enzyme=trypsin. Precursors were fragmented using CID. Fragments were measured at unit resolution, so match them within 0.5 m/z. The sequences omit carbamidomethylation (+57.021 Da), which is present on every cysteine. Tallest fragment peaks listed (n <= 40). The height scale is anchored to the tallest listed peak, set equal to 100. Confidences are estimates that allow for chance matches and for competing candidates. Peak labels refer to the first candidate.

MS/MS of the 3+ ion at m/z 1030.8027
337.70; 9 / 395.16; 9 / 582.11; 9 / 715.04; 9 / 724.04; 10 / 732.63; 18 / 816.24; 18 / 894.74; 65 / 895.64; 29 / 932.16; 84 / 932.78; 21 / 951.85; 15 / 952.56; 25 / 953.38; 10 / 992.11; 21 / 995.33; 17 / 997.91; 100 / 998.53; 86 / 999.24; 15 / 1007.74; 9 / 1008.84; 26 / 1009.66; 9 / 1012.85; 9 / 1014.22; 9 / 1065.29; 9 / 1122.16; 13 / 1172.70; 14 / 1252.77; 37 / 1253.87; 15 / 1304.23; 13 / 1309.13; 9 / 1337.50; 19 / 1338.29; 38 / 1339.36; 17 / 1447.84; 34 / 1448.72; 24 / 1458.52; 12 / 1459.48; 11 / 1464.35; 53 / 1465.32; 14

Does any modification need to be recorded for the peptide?
No reportable modification.

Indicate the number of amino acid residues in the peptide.
Peptide length = 29 residues.

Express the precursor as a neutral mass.
Mass (neutral) 3089.386 Da, computed as (m/z − 1.00728) × 3.

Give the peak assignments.
  337.70 y5(2+)
  395.16 y6(2+)
  724.04 y13(2+)
  894.74 y17(2+)
  951.85 y18(2+)
  1008.84 y19(2+)
  1065.29 y20(2+)
  1122.16 y21(2+)
  1252.77 y23(2+)
  1309.13 y24(2+)
  1337.50 y25(2+)
  1447.84 y27(2+)
  997.91 y28(3+)
  1458.52 b28(2+)
  1172.70 y22(2+) or y10

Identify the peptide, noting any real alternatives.
VPGYGLCTNIINGGVECGGNGPDDRVEDR (confidence 99%)